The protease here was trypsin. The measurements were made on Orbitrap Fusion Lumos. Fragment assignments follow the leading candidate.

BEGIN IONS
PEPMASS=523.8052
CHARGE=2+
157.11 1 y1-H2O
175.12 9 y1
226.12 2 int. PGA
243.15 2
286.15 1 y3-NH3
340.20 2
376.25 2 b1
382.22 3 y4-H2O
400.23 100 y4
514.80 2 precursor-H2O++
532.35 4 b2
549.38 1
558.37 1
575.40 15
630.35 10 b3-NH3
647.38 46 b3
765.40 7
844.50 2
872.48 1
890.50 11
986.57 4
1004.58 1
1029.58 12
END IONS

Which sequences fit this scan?
[TMTpro]-ARDPGAR
Confidence: 0.90
Close rivals: none close